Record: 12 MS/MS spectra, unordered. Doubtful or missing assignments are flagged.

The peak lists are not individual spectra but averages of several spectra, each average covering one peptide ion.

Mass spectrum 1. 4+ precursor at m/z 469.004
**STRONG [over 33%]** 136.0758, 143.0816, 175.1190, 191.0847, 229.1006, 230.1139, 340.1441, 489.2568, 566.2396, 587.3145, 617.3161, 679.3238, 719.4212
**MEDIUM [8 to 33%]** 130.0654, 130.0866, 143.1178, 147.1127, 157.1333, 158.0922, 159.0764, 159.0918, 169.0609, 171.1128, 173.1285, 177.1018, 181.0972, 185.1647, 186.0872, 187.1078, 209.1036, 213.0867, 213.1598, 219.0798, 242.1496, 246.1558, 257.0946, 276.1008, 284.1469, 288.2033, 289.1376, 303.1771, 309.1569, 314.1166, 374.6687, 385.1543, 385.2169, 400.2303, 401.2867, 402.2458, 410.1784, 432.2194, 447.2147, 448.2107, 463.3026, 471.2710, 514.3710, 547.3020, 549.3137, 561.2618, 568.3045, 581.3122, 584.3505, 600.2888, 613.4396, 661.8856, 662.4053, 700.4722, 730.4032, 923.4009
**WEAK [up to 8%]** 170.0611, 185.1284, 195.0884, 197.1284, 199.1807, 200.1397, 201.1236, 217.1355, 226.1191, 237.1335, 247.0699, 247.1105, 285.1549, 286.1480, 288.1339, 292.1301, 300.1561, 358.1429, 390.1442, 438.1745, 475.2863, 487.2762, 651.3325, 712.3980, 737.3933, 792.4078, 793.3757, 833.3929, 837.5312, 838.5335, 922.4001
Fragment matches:
y1	175.1190
y2	288.2033
y3	401.2867
y4	514.3710
y5	613.4396
y6	700.4722
y7	837.5312
y12^2+	730.4032
y12^3+	487.2762
y15^3+	568.3045
y16^3+	587.3145
b2	171.1128
y1-17	158.0922
a2	143.1178
a3	200.1397
Candidate: IGGEGHN(deam)LQEHSVILIR, 0.99
Mods: deamidation on N7
Matched intensity: 16%

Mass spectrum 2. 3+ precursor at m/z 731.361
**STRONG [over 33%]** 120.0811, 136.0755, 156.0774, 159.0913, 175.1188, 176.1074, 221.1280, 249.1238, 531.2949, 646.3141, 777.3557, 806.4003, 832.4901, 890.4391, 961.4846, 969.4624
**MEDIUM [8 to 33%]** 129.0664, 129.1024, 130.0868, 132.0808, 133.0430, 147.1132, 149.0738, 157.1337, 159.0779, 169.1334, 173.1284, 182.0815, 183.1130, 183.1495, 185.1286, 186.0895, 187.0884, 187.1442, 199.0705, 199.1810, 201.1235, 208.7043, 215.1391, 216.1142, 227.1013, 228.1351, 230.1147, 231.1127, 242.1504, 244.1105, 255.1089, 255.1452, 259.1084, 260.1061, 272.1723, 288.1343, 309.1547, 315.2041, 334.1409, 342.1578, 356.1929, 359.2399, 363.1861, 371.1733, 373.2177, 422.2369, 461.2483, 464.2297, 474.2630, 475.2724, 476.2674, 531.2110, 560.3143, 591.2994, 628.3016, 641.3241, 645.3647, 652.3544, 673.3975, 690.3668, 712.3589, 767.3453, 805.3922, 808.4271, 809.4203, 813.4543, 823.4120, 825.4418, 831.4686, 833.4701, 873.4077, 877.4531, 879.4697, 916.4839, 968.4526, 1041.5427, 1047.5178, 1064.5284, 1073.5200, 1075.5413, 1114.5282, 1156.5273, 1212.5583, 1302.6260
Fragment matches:
y1	175.1188
y2	272.1723
y3	373.2177
y4	474.2630
y5	531.2949
y6	646.3141
y7	777.3557
y8	890.4391
y9	961.4846
b13	1302.6260
y2-17	255.1452
y3-17	356.1929
y6-18	628.3016
y8-17	873.4077
b7-18	652.3544
b11-18	1114.5282
Imm-C(cam)	133.0430
y4 iso1	475.2724
Candidate: IGIDLGTTNSC(cam)VAIMDGTTPR, 0.90
Mods: carbamidomethylation on C11
Matched intensity: 25%

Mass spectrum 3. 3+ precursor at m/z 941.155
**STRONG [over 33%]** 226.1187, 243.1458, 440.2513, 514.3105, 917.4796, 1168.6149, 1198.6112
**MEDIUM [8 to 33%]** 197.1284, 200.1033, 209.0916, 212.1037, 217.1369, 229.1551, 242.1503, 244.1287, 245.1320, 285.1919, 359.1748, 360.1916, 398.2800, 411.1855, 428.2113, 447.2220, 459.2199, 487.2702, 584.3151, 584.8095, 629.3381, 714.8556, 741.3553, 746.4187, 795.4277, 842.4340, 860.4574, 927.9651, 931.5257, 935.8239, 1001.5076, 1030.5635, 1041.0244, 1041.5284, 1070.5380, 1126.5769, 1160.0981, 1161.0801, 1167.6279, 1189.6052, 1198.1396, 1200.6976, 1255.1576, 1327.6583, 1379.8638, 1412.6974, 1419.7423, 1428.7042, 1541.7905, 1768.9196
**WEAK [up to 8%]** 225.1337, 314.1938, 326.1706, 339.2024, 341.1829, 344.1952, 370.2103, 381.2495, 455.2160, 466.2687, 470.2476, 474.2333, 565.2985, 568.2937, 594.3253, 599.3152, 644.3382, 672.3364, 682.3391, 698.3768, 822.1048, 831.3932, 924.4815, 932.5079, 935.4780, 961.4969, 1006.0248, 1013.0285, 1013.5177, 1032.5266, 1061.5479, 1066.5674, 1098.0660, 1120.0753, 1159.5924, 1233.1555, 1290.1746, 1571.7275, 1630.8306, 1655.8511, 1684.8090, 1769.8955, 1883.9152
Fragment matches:
y4^2+	229.1551
y5	514.3105
y6	629.3381
y10	1061.5479
y11	1198.6112
y14	1571.7275
y15	1684.8090
y17^2+	927.9651
y19^2+	1013.0285
y20^2+	1041.5284
y21^2+	1098.0660
y22^2+	1126.5769
y25^2+	1255.1576
b3	242.1503
y20-18^2+	1032.5266
y23-18^2+	1161.0801
y24-18^2+	1189.6052
p-17^3+	935.4780
int GAA	200.1033
int GGP	212.1037
p-17^3+ iso1	935.8239
y19^2+ iso1	1013.5177
Candidate: IGAAIGSGIGGLGLIEEN(deam)HTSLMN(deam)GGPRK, 0.98
Mods: deamidation on N18 and deamidation on N24
Matched intensity: 25%

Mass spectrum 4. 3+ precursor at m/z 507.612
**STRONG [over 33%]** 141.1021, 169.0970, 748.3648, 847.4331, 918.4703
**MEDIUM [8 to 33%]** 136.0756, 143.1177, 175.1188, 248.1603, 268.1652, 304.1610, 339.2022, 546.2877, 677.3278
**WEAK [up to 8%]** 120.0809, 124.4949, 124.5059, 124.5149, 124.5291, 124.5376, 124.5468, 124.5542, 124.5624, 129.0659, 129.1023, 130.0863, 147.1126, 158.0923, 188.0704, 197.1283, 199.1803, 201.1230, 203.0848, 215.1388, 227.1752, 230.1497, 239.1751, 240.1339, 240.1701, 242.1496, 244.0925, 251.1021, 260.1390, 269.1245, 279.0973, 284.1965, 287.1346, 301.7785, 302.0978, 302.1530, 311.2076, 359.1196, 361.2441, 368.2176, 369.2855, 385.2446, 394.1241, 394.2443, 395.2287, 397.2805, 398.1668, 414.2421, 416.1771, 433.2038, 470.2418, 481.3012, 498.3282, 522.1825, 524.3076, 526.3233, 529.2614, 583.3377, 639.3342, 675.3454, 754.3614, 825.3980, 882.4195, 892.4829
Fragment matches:
y1	147.1126
y2	248.1603
y3	361.2441
y4	524.3076
y5	639.3342
y6	754.3614
y7	825.3980
y8	882.4195
b2	227.1752
b3	284.1965
b4	397.2805
b5	526.3233
y1-18	129.1023
y1-17	130.0863
y2-18	230.1497
y8-17^2+	433.2038
a2	199.1803
a4	369.2855
a5	498.3282
Imm-Y	136.0756
Candidate: ILGLEIGADDYITK, 0.90
Mods: none
Matched intensity: 14%

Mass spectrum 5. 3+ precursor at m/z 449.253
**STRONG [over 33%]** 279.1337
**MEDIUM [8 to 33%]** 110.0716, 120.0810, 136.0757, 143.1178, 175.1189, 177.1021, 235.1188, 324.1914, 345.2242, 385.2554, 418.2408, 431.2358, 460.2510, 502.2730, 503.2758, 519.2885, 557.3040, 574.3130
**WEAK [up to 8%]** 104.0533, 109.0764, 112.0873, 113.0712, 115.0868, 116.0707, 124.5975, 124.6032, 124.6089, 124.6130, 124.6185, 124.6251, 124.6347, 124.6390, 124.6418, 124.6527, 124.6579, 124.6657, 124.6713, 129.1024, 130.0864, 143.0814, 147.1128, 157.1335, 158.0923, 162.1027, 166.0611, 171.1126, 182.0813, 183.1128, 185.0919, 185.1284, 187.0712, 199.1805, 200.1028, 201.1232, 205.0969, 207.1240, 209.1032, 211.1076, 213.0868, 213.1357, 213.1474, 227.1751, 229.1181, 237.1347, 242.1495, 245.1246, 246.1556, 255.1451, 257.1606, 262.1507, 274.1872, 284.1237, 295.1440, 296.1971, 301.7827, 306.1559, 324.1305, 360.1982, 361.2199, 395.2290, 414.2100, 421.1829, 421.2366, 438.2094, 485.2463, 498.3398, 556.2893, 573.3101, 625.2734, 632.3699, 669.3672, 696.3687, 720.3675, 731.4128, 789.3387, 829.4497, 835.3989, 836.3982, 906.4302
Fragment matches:
y1	175.1189
y2	262.1507
y3	361.2199
y4	418.2408
y5	519.2885
y6	632.3699
b2	185.1284
b3	242.1495
y1-17	158.0923
y2-17	245.1246
y9-18	829.4497
b9-18	696.3687
a2	157.1335
Imm-R-17	112.0873
Candidate: IAGVGTGGTLTGVSR, 0.99
Mods: none
Matched intensity: 11%

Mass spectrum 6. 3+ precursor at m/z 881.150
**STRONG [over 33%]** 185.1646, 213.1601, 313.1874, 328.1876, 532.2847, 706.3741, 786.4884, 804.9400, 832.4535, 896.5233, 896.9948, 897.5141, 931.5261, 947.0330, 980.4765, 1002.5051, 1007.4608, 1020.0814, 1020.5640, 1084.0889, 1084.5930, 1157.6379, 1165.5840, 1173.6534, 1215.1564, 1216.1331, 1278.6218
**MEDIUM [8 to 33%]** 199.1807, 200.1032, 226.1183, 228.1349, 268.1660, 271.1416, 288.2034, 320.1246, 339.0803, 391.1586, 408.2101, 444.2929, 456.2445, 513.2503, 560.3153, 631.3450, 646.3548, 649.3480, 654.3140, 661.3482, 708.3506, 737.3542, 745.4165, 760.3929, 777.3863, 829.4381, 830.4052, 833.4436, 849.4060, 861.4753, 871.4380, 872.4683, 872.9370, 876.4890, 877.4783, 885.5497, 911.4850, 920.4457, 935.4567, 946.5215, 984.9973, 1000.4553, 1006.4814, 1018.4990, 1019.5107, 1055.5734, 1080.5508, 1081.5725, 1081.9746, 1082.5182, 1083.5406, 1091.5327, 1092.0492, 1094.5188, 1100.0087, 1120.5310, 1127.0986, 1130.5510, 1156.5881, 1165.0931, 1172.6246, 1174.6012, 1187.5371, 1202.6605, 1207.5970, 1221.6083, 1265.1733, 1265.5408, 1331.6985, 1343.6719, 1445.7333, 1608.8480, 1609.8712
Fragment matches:
y6	661.3482
y8	911.4850
y8^2+	456.2445
y16	1608.8480
y16^2+	804.9400
y17^2+	861.4753
y18^2+	896.9948
y19^2+	946.5215
y20^2+	1020.0814
y21^2+	1055.5734
y22^2+	1084.0889
y23^2+	1157.6379
y24^2+	1215.1564
b2	213.1601
b3	328.1876
b5	532.2847
y12-18^2+	646.3548
a2	185.1646
int IGG	228.1349
int QIA	313.1874
int DFG	320.1246
int DFGA	391.1586
y19^2+ iso1	947.0330
y22^2+ iso1	1084.5930
y16 iso1	1609.8712
Candidate: IVDFGAFVAIGGGKEGLVHISQIADK, 0.90
Mods: none
Matched intensity: 30%

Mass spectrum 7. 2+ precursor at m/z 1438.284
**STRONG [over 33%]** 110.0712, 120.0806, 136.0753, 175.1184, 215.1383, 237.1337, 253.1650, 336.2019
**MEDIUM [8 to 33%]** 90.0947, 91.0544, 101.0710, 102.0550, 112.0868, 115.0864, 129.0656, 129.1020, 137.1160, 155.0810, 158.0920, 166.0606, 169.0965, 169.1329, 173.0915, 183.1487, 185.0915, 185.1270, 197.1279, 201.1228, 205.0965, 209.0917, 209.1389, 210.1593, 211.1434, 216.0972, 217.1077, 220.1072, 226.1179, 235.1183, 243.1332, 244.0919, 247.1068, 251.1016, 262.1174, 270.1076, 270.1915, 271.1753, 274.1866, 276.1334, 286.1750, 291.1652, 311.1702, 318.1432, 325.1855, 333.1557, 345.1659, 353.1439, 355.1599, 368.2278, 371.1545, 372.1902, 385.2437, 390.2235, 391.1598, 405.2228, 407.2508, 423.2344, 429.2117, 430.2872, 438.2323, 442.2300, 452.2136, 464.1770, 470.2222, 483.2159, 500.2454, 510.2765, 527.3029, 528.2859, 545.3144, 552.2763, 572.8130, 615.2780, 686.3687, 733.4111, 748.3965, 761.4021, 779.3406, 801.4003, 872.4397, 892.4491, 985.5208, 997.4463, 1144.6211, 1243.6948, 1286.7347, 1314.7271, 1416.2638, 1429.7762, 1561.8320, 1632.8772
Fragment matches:
y1	175.1184
y14	1561.8320
y15	1632.8772
b2	270.1915
b3	407.2508
b6	761.4021
b10	1144.6211
b11	1243.6948
b12	1314.7271
y1-17	158.0920
y2-17	271.1753
y3-17	368.2278
b2-17	253.1650
b3-17	390.2235
b7-17	872.4397
b8-17	985.5208
a6	733.4111
a12	1286.7347
p-17^2+	1429.7762
int PQE	355.1599
int EQLA	442.2300
int PQEQ	483.2159
Imm-Q	101.0710
Imm-E	102.0550
Imm-H	110.0712
Imm-R-17	112.0868
Imm-Y	136.0753
Candidate: IRHPQEQLAAVAPLLC(cam)AGITTYSPLR, 0.90
Mods: carbamidomethylation on C16
Matched intensity: 30%

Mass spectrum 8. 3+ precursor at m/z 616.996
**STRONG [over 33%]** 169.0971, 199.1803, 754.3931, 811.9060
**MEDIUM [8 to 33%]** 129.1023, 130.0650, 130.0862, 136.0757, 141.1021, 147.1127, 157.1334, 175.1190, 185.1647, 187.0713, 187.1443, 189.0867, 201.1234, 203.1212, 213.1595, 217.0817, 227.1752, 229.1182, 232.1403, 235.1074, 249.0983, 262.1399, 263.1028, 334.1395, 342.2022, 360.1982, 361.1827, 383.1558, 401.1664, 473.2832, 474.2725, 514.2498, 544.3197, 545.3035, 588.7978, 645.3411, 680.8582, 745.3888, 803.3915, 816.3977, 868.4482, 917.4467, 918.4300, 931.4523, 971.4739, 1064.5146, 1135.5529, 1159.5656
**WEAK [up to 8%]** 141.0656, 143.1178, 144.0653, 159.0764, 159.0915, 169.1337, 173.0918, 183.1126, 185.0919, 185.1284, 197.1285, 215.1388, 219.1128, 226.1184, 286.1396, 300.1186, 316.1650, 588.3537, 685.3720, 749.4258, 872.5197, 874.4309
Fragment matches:
y1	175.1190
y5	588.3537
y10^2+	588.7978
y11^2+	645.3411
y12^2+	680.8582
y13^2+	754.3931
y14^2+	811.9060
y15^2+	868.4482
b2	227.1752
b3	342.2022
y6-17	685.3720
y10-17	1159.5656
y13-18^2+	745.3888
y14-17^2+	803.3915
a2	199.1803
int AL-28	157.1334
int LS-18	183.1126
int AL	185.1284
int LS	201.1234
int FA	219.1128
int ID	229.1182
int DF-28	235.1074
int DF	263.1028
int DFA	334.1395
Candidate: IIDFALSNC(cam)INSGIRR, 0.99
Mods: carbamidomethylation on C9
Matched intensity: 47%

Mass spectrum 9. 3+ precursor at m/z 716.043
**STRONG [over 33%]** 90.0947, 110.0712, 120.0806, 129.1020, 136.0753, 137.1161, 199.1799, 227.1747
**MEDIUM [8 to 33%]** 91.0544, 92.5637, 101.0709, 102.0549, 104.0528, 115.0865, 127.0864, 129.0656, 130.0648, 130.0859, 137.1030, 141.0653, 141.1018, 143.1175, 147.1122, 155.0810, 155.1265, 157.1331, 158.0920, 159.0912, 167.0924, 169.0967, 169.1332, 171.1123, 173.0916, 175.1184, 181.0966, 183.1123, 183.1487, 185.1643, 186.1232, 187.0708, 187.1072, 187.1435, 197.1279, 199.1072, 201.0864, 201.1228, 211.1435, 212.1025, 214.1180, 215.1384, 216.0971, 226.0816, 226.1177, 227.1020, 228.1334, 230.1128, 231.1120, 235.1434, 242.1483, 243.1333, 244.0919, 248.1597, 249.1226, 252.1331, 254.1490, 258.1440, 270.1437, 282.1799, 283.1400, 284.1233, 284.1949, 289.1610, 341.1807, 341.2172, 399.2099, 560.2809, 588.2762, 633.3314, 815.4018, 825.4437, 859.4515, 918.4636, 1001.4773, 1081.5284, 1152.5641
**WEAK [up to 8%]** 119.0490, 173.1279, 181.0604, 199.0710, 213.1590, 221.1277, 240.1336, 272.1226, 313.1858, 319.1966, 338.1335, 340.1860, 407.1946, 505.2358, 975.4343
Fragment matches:
y1	175.1184
y5	505.2358
y6	633.3314
y9	918.4636
y10	1081.5284
y11	1152.5641
b2	227.1747
b3	341.2172
y1-17	158.0920
y4-17^2+	216.0971
a2	199.1799
int AAA	214.1180
int PTA-18	252.1331
int PTA	270.1437
int PTAA	341.1807
Imm-E	102.0549
Imm-Y	136.0753
Candidate: IINEPTAAALAYGLDKGTGN(deam)R, 0.90
Mods: deamidation on N20
Matched intensity: 24%

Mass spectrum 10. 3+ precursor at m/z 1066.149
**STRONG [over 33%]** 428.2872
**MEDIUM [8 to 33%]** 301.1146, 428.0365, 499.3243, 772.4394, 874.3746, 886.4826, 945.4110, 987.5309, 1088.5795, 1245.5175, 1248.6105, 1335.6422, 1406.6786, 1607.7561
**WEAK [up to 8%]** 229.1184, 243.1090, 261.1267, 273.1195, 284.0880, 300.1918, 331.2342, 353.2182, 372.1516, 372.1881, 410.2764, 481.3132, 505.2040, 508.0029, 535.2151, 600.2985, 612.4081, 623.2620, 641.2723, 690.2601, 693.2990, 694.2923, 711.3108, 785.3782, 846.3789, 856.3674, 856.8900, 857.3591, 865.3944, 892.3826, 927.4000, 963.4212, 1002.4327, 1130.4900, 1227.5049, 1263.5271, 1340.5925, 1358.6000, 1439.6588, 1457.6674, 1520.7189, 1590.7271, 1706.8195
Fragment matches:
y3	331.2342
y4	428.2872
y5	499.3243
y6	612.4081
y7	772.4394
y8	886.4826
y9	987.5309
y10	1088.5795
y11	1248.6105
y12	1335.6422
y13	1406.6786
b4	372.1881
y4-18	410.2764
y15-98	1590.7271
int DI	229.1184
int GQD	301.1146
int APLA	353.2182
int AGQD	372.1516
Candidate: KGAN(deam)FDKYAGQDIVS(ph)N(deam)ASC(cam)TTNC(cam)LAPLAK, 0.70; else KGAN(deam)FDKY(ph)AGQDIVSN(deam)ASC(cam)TTNC(cam)LAPLAK, 0.15

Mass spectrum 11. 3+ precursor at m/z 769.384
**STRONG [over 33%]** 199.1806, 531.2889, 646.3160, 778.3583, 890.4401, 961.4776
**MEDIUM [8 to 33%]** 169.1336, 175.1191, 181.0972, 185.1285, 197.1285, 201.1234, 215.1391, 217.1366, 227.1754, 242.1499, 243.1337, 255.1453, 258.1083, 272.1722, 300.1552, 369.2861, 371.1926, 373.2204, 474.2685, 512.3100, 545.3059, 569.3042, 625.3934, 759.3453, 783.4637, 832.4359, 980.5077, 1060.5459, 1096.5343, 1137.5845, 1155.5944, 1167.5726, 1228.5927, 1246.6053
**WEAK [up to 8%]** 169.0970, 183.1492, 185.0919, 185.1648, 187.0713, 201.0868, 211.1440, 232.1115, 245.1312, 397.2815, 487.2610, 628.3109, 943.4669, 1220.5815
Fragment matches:
y1	175.1191
y2	272.1722
y3	373.2204
y4	474.2685
y5	531.2889
y6	646.3160
y8	890.4401
y9	961.4776
y10	1060.5459
y11	1220.5815
b2	227.1754
b4	397.2815
b5	512.3100
b6	625.3934
b8	783.4637
b12	1246.6053
y2-17	255.1453
y6-18	628.3109
y7-18	759.3453
y9-18	943.4669
b12-18	1228.5927
a2	199.1806
a4	369.2861
int AI	185.1285
int IM-28	217.1366
int IM	245.1312
int TTP	300.1552
Candidate: IIGIDLGTTN(deam)SC(cam)VAIMDGTTPR, 0.99
Mods: deamidation on N10 and carbamidomethylation on C12
Matched intensity: 65%

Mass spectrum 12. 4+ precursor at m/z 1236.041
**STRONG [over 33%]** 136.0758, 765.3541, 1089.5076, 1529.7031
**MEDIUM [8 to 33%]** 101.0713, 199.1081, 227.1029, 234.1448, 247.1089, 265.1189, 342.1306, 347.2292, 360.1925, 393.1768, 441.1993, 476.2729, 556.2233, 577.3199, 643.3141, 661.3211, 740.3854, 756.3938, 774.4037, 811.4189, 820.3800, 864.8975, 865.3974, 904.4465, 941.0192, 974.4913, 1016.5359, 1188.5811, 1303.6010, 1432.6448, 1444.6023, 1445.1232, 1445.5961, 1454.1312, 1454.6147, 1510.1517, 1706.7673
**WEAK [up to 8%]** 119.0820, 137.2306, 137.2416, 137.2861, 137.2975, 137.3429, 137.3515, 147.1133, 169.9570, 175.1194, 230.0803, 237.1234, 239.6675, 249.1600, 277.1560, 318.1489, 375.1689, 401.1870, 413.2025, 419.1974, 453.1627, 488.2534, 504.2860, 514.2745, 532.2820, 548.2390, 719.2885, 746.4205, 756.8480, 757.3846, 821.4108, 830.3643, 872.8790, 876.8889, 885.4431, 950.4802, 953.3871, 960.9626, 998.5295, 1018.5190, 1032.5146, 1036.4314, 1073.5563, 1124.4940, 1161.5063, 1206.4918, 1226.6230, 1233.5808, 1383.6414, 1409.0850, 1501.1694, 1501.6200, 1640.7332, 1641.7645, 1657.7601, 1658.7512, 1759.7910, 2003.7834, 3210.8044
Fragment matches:
y1	147.1133
y2	234.1448
y3	347.2292
y4	476.2729
y5	577.3199
y6	740.3854
y7	811.4189
y8	974.4913
y9	1089.5076
y10	1188.5811
y11	1303.6010
y12	1432.6448
y13	1529.7031
y13^2+	765.3541
y14	1657.7601
b3	318.1489
b4	419.1974
b5	532.2820
b6	661.3211
b7	774.4037
b9	1016.5359
b10	1073.5563
b11	1233.5808
b16	1706.7673
y13-17^2+	756.8480
y14-17	1640.7332
y14-18^2+	820.3800
b4-18	401.1870
b5-18	514.2745
b6-18	643.3141
b7-18	756.3938
b8-18	885.4431
b9-18	998.5295
b28-17^2+	1445.5961
b29-18^2+	1501.6200
a5	504.2860
a7	746.4205
int PE-28	199.1081
int PE	227.1029
int YT-28	237.1234
int YT-18	247.1089
int LY-28	249.1600
int YT	265.1189
int LY	277.1560
int PED	342.1306
int YTQ-18	375.1689
int YTQ	393.1768
int PEDV	441.1993
int PEDVD	556.2233
int PEDVDY	719.2885
Imm-Q	101.0713
Imm-Y	136.0758
b7-18 iso1	757.3846
y14 iso1	1658.7512
Candidate: IGM(ox)TLEIELGC(cam)TGGEEDGVDN(deam)SHMDASALYTQPEDVDYAYTELSK, 0.95
Mods: oxidation on M3, carbamidomethylation on C11 and deamidation on N21
Matched intensity: 76%

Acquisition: In terms of species, the sample is from Escherichia coli. These are HCD spectra.